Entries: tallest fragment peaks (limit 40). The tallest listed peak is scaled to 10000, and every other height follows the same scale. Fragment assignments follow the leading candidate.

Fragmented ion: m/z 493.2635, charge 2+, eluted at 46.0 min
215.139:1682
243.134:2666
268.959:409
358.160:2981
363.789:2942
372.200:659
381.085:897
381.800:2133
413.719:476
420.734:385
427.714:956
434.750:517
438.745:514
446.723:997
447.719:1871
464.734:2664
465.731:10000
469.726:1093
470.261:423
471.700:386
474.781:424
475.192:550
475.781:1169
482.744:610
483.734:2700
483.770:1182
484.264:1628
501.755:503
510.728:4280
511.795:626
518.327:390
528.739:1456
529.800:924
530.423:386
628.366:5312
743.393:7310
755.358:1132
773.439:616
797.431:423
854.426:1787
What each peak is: a2 at 215.139 | b2 at 243.134 | b3 at 358.160 | y7(2+) at 372.200 | b8(2+) at 427.714 | y6 at 628.366 | y7 at 743.393 | b7 at 755.358 | b8 at 854.426
Matches:
* LEDPDGKVL | high, 99%
Modified residues: none
Monoisotopic mass: 984.5128 Da
Precursor error: -0.3 ppm
Intensity explained: 36%
Bond coverage: 4 of 8
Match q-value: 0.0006
From protein: Transmembrane emp24 domain-containing protein 7 (TMED7, Q9Y3B3)
Precursor neutral mass: 984.512 Da

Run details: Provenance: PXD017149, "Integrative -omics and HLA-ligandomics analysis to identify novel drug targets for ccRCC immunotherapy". The specimen is from Homo sapiens. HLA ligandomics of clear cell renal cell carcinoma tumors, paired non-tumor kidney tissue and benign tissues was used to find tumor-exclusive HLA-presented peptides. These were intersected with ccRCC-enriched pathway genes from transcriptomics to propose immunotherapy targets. Recorded for this sample: material: tumor tissue; clinical group: clear cell renal cell carcinoma; extract: HLA class I peptides (W6/32 immunoprecipitation). The spectra come from peptides that were not subjected to protease digestion. Instrument: LTQ Orbitrap, CID.